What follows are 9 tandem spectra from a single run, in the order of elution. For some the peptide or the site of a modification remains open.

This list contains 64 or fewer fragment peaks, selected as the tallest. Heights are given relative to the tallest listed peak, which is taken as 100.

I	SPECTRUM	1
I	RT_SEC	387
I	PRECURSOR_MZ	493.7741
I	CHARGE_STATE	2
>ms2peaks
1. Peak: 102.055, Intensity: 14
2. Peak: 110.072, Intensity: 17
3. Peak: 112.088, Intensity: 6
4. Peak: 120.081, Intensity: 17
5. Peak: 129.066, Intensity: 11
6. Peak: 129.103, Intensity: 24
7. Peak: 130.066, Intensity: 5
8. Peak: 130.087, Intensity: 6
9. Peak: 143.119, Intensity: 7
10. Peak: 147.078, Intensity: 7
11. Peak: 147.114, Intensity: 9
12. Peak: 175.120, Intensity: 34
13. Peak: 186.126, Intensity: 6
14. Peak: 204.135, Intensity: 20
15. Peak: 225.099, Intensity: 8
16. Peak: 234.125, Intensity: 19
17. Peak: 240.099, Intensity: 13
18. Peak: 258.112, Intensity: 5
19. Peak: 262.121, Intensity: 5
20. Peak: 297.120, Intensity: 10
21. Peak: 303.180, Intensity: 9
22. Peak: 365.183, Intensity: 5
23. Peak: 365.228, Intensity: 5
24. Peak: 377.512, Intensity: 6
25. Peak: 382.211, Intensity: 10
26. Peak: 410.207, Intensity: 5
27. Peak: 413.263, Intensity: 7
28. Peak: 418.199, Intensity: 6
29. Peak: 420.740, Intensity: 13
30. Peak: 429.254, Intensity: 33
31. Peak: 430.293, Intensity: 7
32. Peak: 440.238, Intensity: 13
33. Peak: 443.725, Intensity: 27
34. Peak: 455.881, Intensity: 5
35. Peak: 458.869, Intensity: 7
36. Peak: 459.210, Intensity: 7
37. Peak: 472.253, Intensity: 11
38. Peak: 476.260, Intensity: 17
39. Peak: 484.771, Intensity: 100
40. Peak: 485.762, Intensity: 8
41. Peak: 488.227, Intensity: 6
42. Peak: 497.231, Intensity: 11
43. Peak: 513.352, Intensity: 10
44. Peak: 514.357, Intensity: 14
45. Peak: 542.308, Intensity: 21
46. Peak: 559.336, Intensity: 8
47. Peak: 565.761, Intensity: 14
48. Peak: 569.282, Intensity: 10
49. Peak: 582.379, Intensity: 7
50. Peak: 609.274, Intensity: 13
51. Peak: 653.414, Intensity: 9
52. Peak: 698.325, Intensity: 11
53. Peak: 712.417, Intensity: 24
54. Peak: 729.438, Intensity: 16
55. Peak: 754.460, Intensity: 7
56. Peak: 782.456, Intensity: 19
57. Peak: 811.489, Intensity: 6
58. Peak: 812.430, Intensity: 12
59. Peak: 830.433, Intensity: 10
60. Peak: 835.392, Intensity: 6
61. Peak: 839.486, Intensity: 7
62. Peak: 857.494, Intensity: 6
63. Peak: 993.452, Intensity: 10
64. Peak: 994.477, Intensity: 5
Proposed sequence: EQGIEVRR (prob. 98%)
Identified fragments: y1+ (175.120); y3+ (430.293); y4+ (559.336); y6+ (729.438); y6++ (365.228); y7+ (857.494); y7++ (429.254); b2+ (258.112); b7+ (812.430); y3-NH3+ (413.263); y4-NH3+ (542.308); y6-NH3+ (712.417); y7-H2O+ (839.486); y7-NH3++ (420.740); b2-H2O+ (240.099); b3-H2O+ (297.120); b4-H2O+ (410.207); a1+ (102.055); p-H2O++ (484.771); Imm-R-NH3 (112.088)

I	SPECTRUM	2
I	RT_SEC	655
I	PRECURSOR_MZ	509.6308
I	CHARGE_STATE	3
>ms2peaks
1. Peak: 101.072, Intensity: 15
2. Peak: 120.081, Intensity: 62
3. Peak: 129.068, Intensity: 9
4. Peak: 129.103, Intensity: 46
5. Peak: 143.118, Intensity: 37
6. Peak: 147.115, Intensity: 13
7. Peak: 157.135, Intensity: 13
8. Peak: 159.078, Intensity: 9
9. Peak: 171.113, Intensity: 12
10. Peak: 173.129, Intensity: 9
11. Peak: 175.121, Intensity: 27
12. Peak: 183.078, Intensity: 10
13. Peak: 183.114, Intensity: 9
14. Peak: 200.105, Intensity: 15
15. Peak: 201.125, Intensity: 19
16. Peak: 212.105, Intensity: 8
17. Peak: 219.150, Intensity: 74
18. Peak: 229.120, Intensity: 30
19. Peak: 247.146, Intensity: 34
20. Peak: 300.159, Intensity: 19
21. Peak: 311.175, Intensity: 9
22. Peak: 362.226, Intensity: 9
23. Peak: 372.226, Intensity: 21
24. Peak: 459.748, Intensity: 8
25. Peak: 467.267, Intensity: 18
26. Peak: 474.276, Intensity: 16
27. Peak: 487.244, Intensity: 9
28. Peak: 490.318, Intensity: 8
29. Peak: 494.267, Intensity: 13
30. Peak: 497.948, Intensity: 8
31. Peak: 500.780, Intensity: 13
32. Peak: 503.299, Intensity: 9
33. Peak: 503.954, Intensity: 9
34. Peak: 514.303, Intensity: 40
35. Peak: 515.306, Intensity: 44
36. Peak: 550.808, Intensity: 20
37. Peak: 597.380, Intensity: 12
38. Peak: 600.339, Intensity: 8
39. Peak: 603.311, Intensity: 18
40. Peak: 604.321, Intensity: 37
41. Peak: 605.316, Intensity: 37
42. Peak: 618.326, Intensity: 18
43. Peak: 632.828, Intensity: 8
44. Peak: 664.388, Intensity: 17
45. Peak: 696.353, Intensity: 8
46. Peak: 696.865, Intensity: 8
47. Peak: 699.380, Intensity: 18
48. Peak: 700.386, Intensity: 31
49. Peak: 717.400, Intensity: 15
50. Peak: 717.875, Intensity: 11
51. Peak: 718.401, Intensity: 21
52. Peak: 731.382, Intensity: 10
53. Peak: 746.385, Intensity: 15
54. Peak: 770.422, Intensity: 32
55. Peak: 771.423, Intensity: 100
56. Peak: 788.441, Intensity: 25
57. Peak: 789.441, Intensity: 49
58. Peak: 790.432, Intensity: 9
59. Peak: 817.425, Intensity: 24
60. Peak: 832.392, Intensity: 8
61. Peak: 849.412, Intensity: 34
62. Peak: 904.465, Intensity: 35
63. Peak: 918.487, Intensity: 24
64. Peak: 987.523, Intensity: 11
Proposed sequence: AQKVLGLAQDEAKR (prob. 99%)
Identified fragments: y1+ (175.121); y4+ (503.299); y5+ (618.326); y6+ (746.385); y7+ (817.425); y9+ (987.523); y9++ (494.267); y10++ (550.808); y11++ (600.339); y12++ (664.388); b2+ (200.105); b6+ (597.380); b2-NH3+ (183.078); b3-NH3+ (311.175); b12-NH3++ (604.321); p-NH3+++ (503.954); Imm-Q (101.072)

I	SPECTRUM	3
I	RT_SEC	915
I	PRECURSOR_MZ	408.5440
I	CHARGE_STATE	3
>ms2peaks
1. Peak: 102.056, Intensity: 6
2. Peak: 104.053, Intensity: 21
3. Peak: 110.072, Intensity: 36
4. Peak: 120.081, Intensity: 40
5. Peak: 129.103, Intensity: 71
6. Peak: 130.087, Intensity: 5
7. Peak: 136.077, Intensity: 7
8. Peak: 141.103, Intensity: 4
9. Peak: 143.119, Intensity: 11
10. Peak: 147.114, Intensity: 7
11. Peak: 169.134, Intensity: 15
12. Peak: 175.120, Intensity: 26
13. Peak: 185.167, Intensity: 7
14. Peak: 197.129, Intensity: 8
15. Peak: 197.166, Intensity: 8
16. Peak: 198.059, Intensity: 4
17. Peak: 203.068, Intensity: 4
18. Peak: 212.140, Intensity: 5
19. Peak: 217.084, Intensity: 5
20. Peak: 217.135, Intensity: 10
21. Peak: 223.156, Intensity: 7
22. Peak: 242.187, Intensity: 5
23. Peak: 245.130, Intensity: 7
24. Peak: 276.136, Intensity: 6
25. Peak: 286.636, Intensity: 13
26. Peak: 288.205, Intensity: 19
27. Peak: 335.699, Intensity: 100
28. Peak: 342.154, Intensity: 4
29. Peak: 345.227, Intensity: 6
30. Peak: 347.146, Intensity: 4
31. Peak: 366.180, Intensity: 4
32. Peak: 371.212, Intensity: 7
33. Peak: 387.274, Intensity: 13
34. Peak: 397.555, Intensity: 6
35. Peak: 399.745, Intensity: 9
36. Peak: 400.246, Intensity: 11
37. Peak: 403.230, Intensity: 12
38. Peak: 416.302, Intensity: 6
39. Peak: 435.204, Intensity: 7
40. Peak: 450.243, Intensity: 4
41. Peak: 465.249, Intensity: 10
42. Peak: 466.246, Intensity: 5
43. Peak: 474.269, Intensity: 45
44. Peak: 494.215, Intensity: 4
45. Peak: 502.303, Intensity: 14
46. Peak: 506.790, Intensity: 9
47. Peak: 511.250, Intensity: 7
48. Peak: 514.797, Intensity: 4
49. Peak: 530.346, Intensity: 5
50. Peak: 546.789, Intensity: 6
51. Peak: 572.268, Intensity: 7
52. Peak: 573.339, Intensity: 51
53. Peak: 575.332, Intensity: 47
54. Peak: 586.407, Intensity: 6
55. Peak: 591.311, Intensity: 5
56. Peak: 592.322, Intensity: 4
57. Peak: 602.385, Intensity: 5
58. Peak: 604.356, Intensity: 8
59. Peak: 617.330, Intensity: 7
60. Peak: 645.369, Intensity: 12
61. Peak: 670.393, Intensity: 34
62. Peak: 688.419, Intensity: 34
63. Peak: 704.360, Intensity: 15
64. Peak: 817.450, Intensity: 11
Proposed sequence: MM[Oxidation]KISDDVLR (prob. 70%) / M[Oxidation]MKISDDVLR (prob. 15%)
Same sequence; the site is what is uncertain.
Identified fragments (first sequence): y1+ (175.120); y2+ (288.205); y3+ (387.274); y4+ (502.303); y5+ (617.330); y6+ (704.360); y7+ (817.450); y9++ (546.789); y9-CH4SO++ (514.797); Imm-M (104.053)

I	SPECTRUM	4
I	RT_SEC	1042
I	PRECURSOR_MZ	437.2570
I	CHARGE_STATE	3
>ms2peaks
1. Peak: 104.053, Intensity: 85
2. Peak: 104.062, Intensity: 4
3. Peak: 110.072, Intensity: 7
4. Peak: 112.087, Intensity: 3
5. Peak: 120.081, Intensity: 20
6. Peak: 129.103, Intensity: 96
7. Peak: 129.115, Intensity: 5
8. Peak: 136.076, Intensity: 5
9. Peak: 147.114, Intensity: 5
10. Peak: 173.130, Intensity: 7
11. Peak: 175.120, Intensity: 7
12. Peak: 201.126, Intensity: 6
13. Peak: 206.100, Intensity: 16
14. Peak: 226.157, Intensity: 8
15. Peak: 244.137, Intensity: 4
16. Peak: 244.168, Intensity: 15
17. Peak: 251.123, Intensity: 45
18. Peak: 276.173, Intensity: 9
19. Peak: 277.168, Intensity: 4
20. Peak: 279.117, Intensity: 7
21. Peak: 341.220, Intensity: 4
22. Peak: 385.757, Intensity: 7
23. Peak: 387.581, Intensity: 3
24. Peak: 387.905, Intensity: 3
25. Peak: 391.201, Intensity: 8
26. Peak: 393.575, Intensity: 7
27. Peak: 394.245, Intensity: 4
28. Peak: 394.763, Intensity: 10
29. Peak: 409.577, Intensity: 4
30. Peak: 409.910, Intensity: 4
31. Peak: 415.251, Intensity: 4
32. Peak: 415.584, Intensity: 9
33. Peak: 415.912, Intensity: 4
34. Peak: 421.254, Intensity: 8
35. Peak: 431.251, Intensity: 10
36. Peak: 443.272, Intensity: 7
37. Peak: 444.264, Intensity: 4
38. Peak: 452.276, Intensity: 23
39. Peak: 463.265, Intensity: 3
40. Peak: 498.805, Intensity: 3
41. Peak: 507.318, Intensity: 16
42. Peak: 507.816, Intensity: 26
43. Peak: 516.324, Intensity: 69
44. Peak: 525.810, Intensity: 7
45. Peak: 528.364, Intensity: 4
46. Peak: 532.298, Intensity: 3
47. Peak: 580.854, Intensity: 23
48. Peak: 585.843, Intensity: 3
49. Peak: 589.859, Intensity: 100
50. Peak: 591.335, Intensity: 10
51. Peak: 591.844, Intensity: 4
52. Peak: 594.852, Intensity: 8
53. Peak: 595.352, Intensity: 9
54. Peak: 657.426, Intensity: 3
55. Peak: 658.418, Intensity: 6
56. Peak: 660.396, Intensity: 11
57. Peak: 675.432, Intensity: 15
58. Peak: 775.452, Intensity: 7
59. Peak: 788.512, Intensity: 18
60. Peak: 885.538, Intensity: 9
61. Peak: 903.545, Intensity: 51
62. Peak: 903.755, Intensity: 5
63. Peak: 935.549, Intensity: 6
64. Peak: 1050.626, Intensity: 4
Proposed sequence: MFKDIFRKPK (prob. 99%)
Identified fragments: y1+ (147.114); y2+ (244.168); y4+ (528.364); y5+ (675.432); y6+ (788.512); y6++ (394.763); y7+ (903.545); y7++ (452.276); y8++ (516.324); y9++ (589.859); y9+++ (393.575); b2+ (279.117); y1-H2O+ (129.103); y2-H2O+ (226.157); y7-H2O+ (885.538); y7-H2O++ (443.272); y8-H2O++ (507.318); y8-NH3++ (507.816); y9-H2O++ (580.854); a2+ (251.123); p-H2O+++ (431.251); FK internal (276.173); FKD internal (391.201); Imm-M (104.053); Imm-R-NH3 (112.087); Imm-F (120.081); Imm-R (129.115)

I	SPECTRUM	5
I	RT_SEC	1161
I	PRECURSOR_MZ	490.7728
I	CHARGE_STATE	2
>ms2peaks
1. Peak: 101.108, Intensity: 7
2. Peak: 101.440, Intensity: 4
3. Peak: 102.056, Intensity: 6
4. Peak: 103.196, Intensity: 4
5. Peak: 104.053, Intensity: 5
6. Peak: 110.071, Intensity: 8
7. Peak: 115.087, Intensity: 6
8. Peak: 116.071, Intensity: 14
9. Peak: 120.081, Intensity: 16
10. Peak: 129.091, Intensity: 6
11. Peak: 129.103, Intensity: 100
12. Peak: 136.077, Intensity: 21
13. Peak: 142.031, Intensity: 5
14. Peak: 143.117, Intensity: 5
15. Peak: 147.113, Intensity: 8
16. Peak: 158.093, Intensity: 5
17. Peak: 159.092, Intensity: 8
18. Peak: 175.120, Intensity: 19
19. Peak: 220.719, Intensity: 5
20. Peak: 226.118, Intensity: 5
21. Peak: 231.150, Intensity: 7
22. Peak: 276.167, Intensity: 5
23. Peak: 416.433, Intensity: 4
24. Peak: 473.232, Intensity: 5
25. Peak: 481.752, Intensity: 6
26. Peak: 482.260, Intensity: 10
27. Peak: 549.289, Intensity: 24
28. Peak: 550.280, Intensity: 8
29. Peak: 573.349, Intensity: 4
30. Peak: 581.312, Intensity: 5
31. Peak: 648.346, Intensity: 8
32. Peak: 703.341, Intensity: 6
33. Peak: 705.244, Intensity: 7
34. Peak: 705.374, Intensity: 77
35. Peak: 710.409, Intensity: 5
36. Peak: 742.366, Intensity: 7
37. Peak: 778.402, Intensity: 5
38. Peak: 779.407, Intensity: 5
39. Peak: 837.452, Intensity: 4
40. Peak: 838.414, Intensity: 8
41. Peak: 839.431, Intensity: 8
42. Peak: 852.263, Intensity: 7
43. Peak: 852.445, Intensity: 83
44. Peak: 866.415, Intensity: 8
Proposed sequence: KFGVGVSMR (prob. 99%)
Identified fragments: y1+ (175.120); y5+ (549.289); y6+ (648.346); y7+ (705.374); y8+ (852.445); b2+ (276.167); y1-NH3+ (158.093); a1+ (101.108); p-NH3++ (482.260); Imm-M (104.053); Imm-F (120.081)

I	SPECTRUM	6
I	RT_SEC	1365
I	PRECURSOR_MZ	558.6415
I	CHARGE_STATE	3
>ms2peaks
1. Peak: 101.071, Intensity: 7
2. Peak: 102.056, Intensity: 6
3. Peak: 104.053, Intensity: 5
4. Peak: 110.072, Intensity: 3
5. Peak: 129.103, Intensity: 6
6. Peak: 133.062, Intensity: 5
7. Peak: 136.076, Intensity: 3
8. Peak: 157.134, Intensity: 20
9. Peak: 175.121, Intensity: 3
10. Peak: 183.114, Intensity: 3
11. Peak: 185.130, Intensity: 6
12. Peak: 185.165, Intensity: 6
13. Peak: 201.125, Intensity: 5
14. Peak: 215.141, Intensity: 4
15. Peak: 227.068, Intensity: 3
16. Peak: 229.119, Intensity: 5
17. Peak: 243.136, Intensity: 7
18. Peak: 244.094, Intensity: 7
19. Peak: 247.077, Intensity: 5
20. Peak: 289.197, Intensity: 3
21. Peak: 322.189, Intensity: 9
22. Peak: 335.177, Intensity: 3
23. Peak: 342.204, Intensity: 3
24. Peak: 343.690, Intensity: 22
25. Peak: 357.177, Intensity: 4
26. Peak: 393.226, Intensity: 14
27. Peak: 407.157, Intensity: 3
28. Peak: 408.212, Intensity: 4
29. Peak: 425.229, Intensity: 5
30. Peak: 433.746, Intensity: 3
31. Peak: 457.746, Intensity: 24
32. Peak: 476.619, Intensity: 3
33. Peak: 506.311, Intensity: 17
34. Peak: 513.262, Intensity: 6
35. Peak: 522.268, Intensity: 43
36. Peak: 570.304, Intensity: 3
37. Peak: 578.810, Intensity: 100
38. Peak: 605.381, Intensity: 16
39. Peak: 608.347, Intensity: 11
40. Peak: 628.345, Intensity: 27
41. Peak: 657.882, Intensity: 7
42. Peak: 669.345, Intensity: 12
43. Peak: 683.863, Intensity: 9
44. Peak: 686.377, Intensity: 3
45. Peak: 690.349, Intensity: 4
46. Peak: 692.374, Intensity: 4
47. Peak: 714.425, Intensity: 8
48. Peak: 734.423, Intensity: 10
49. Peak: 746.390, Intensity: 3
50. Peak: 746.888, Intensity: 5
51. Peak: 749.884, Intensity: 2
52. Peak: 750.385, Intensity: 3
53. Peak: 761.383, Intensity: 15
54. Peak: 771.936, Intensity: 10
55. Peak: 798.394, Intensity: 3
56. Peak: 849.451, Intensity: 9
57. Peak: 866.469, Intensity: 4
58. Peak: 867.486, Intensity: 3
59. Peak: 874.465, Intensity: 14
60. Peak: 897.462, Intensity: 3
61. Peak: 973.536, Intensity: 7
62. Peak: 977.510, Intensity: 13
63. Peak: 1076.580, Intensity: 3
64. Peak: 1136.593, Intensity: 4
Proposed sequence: MDLVNSKELLERAR (prob. 90%)
Identified fragments: y1+ (175.121); y10++ (608.347); y11++ (657.882); y12++ (714.425); y12+++ (476.619); y13++ (771.936); b2+ (247.077); Imm-E (102.056); Imm-M (104.053)
Another precursor seems to contribute: AIHALVEDQVLEVEPGRNSR, charge 4, m/z 558.80; its peaks: b2+ (185.130); b3+ (322.189); b4+ (393.226); b5+ (506.311); b6+ (605.381); y6+ (686.377); b7+ (734.423); b8+ (849.451); b9+ (977.510); b10+ (1076.580)

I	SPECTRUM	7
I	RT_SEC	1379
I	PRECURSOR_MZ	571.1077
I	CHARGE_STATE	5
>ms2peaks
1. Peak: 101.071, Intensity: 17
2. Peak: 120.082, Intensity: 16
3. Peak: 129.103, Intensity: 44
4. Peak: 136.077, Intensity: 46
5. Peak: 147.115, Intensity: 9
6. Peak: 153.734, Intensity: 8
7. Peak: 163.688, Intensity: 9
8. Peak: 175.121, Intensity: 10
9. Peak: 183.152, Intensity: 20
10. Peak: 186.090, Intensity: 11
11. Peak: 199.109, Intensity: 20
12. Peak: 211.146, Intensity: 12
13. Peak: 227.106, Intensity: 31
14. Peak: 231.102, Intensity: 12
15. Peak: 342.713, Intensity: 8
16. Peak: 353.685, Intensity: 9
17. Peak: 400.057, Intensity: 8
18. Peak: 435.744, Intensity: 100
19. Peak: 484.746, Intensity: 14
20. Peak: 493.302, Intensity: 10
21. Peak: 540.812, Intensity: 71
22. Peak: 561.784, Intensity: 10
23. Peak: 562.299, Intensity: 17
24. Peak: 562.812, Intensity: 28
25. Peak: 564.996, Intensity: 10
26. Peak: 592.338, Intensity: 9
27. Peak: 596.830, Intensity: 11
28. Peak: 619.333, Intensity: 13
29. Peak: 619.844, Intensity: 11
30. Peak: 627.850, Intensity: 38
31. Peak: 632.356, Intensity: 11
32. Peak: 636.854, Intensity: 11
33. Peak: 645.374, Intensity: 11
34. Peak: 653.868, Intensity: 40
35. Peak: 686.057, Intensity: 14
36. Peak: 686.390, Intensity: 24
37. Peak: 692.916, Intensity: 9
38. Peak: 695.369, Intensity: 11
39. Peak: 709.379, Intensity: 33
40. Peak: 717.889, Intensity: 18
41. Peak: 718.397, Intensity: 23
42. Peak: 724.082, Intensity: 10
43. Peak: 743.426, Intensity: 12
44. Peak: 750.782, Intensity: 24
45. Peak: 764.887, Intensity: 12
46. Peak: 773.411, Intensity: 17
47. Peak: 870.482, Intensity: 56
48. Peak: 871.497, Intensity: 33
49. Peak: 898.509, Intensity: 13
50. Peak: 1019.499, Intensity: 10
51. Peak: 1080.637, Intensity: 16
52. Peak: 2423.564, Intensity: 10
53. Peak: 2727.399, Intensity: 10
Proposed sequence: ANEKVKDIIENYQPEPLPQDVQKR (prob. 90%)
Identified fragments: y1+ (175.121); y5+ (645.374); y6+ (773.411); y7+ (870.482); y7++ (435.744); y9+ (1080.637); y9++ (540.812); y11++ (653.868); y12++ (717.889); b2+ (186.090); b8+ (898.509); b11++ (627.850); b12++ (709.379); y10-NH3++ (596.830); b10-NH3++ (562.299); b11-NH3++ (619.333); b13-NH3++ (764.887); PL-CO internal (183.152); PE-CO internal (199.109); PL internal (211.146); PE internal (227.106); Imm-Q (101.071); Imm-Y (136.077); y12++ isotope (718.397)

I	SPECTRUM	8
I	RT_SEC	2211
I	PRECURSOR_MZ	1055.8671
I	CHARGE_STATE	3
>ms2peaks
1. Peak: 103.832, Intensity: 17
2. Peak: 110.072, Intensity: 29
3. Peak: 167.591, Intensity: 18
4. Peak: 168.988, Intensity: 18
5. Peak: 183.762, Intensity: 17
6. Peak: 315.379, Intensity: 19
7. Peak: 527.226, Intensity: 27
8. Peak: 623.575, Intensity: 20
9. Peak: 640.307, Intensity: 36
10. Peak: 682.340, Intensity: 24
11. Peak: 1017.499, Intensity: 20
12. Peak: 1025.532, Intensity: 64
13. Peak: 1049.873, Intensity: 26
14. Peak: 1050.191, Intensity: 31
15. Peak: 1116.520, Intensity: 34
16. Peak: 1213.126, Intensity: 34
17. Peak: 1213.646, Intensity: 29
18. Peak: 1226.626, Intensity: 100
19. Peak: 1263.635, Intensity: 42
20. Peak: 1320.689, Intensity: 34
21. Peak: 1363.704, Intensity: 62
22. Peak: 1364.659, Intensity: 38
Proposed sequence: SASGHSITLFDPLFVTEHPLSGSGYGYAVR (prob. 60%)
Identified fragments: y12+ (1226.626); y13++ (682.340); y19++ (1025.532); y22++ (1213.126); y23++ (1263.635); y25++ (1363.704); b6+ (527.226); b7+ (640.307); b11+ (1116.520); p-H2O+++ (1049.873); p-NH3+++ (1050.191); Imm-H (110.072)

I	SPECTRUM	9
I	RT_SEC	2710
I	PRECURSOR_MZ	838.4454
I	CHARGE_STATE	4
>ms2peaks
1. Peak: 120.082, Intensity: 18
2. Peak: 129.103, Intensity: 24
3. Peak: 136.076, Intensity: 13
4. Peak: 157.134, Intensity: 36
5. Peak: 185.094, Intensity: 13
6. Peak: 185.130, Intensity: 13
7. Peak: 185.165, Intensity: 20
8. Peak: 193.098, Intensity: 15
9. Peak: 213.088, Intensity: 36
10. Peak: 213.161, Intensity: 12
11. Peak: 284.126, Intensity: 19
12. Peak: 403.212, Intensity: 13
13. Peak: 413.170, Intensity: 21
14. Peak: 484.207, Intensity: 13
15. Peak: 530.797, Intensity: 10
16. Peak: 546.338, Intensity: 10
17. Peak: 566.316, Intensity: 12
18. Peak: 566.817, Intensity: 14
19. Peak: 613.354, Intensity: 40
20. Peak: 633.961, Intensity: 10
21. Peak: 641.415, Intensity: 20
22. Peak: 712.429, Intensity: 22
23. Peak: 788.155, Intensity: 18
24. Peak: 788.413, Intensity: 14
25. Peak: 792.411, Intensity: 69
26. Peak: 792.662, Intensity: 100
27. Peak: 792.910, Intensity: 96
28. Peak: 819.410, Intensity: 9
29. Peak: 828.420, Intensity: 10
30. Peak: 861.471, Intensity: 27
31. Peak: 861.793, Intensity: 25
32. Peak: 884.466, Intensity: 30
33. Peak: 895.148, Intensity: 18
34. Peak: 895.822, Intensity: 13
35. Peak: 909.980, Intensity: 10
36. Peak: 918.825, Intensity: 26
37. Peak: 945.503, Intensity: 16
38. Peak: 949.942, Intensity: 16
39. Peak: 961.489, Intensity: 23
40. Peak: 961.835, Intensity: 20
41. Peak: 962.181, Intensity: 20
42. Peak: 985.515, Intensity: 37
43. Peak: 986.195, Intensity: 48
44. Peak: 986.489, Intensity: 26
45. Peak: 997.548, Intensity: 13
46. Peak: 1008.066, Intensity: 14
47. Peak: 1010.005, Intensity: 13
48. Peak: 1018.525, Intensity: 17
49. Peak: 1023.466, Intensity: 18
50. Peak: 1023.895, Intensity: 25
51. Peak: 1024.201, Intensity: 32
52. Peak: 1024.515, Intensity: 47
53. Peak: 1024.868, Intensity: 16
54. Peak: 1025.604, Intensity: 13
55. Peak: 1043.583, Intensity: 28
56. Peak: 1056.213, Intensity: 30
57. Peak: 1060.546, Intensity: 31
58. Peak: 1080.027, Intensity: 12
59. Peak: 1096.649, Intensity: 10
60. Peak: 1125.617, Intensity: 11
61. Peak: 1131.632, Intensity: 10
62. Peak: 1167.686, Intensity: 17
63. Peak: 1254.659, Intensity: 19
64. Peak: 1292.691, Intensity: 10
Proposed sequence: AIPDAEATPEVRQMFAQLKEQLGDVPLPMR (prob. 90%)
Identified fragments: y3+ (403.212); y5+ (613.354); y6+ (712.429); y8+ (884.466); y9+ (997.548); y10+ (1125.617); y11+ (1254.659); y22+++ (861.471); y23+++ (895.148); y24+++ (918.825); y25+++ (961.835); y26+++ (985.515); y28+++ (1056.213); y28++++ (792.411); b2+ (185.130); a2+ (157.134); PDA internal (284.126); PDAE internal (413.170); PDAEA internal (484.207); Imm-F (120.082); y28++++ isotope (792.662); y28++++ 2nd isotope (792.910)

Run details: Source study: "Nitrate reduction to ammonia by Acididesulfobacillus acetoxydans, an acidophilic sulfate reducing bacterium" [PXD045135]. Sample from Acididesulfobacillus acetoxydans. Experimental condition: strain: DSM 29876; material: cells; medium: anoxic basal medium with glycerol and yeast extract; time: mid-exponential phase; treatment: sulfate as electron acceptor (20 mM sulfate). enzyme=trypsin. How were the spectra acquired? On Orbitrap Exploris 480, using HCD.